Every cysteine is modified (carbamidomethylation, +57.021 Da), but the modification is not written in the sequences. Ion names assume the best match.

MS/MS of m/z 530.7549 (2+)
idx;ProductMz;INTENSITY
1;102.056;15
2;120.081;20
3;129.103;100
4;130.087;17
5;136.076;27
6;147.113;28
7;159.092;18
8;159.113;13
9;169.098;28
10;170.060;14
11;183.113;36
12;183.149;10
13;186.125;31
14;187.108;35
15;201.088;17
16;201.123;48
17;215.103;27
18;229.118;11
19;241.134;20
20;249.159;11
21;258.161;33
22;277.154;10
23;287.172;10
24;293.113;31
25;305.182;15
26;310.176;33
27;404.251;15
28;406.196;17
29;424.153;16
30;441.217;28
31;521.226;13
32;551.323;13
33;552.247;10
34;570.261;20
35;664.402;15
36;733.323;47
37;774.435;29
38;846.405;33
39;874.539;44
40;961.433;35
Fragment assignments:
y1 +K: 147.11
y2 +Y: 310.18
y3 +M: 441.22
y4 +E: 570.26
y5 +Y: 733.32
y6 +I: 846.41
y7 +D: 961.43
b2 +VD: 215.10
y1-18: 129.10
y1-17: 130.09
y4-18: 552.25
a2: 187.11
int(IYE): 406.20
int(YEM): 424.15
int(DIYE): 521.23
Imm-E: 102.06
Imm-Y: 136.08
Top candidate: VDIYEMYK, 0.99
PTMs: none
Error: +0.5 ppm
Bond coverage: 7 of 7
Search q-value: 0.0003
Neutral mass: 1059.495 Da

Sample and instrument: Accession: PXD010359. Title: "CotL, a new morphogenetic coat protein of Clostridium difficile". Species of origin: Clostridioides difficile 630. Recorded for this sample: strain: 630; material: spores; extract: total spore proteins, urea 8 M. Protease used: trypsin. Instrument: Q Exactive HF, HCD.